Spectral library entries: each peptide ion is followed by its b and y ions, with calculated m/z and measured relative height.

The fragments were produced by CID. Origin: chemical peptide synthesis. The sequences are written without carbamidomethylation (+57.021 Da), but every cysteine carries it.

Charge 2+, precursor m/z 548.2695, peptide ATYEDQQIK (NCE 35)
173.092 53 b2
260.197 43 y2
336.155 13 b3
388.255 45 y3
462.227 999 y7++
465.198 86 b4
512.751 108 y8++
516.314 93 y4
580.225 69 b5
631.341 239 y5
708.284 24 b6
760.384 308 y6
836.342 51 b7
923.447 466 y7
949.426 196 b8
1024.495 5 y8

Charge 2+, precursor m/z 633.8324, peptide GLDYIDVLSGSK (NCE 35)
234.145 16 y2
286.140 163 b3
291.166 129 y3
295.679 1 y6++
353.193 9 y7++
378.198 491 y4
409.735 1 y8++
449.203 227 b4
491.266 300 y9++
491.282 300 y5
562.287 484 b5
590.351 212 y6
605.322 10 y11++
677.314 135 b6
705.378 999 y7
776.383 240 b7
818.462 706 y8
889.467 429 b8
976.499 209 b9
981.525 322 y9
1033.520 23 b10
1096.552 445 y10
1120.552 95 b11

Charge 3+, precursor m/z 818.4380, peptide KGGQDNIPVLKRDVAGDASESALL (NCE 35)
243.145 5 b3
245.186 36 y2
316.223 10 y3
357.182 35 b7++
371.204 14 b4
403.255 19 y4
405.709 39 b8++
455.243 36 b9++
486.231 48 b5
532.298 7 y5
575.833 23 b11++
600.274 65 b6
619.330 29 y6
652.328 27 y13++
653.883 50 b12++
690.367 63 y7
711.397 141 b13++
713.358 463 b7
716.376 53 y14++
760.931 147 b14++
796.449 255 b15++
805.394 84 y8
810.410 37 b8
822.452 33 y16++
824.960 17 b16++
862.415 24 y9
870.978 13 y17++
882.474 419 b17++
909.479 129 b9
917.992 162 b18++
933.452 54 y10
961.508 171 b19++
984.542 50 y19++
1022.563 83 b10
1026.029 289 b20++
1032.521 60 y11
1069.545 148 b21++
1105.064 999 b22++
1106.084 241 y21++
1134.595 31 y22++
1147.548 12 y12
1150.658 24 b11
1161.606 141 b23++
1163.106 161 y23++
1303.649 16 y13
1306.759 12 b12
1421.786 2 b13
1431.744 2 y14
1520.854 2 b14
1591.891 1 b15